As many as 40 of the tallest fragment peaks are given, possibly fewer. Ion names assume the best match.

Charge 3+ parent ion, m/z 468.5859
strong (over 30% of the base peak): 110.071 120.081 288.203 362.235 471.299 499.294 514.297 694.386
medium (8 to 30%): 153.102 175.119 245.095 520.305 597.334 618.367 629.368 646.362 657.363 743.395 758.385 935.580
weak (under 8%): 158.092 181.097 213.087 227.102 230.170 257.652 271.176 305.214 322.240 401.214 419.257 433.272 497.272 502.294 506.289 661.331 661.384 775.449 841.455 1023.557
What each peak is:
175.119,y1
288.203,y2
514.297,y4
257.652,y4 2+
661.331,y5
758.385,y6
362.235,b1
499.294,b2
646.362,b3
158.092,y1-NH3
271.176,y2-NH3
497.272,y4-NH3
597.334,y5-CH4SO
694.386,y6-CH4SO
841.455,y7-CH4SO
471.299,a2
618.367,a3
227.102,int(PE)
245.095,int(PM[+15.9949])
110.071,imm H
120.081,imm F
305.214,whole tag
Hits:
#1 [+304.2071]-GHFPM[+15.9949]PELR [0.99]
Formula: C57[13C]7H99N15[15N]2O16S
Monoisotopic mass: 1402.7352 Da
Backbone bonds with an ion: 7 of 8
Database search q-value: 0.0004
Source protein: Integrin alpha-1 (Itga1, Q3V3R4)
Neutral mass: 1402.736 Da
Stretches of unproven order: P6-E7

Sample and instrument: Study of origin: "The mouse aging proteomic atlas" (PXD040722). Biological source: Mus musculus. Sample details: strain: C57BL/6J; genotype: wild type; mixed in run: ages 6, 15, 24 and 30 months. The proteins were cleaved with trypsin. Acquired on Orbitrap Fusion Lumos.